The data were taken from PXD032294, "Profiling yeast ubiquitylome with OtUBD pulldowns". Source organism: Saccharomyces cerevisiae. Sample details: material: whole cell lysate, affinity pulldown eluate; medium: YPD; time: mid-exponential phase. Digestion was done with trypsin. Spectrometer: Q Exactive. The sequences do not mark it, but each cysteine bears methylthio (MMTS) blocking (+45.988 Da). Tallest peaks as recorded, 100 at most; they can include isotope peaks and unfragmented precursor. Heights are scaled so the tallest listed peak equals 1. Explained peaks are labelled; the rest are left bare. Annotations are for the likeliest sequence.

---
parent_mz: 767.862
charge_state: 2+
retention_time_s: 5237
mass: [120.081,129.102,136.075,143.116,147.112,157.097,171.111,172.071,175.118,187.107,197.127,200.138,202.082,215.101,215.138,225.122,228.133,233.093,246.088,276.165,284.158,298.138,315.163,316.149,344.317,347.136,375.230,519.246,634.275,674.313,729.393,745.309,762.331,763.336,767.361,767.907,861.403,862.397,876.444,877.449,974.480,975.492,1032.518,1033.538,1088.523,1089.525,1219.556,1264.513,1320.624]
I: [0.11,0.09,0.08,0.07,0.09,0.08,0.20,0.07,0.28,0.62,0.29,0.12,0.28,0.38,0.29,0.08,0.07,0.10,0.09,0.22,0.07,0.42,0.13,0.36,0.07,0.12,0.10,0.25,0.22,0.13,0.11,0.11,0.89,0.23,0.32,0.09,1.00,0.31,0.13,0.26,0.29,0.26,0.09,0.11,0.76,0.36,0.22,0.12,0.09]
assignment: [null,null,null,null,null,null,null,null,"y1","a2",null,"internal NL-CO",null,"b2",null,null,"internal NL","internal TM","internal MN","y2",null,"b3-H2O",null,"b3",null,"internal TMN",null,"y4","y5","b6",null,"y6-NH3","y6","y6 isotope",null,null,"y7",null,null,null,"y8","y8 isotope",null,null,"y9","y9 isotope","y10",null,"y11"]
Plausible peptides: {"DVTMNLVQDNETR": 0.99}
Elemental formula: C61H103N19O25S
Explained intensity: 68%
Bond coverage: 10 of 12
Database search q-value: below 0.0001
Protein match: Proteasome activator BLM10 (BLM10, P43583)
Residues: 1613-1625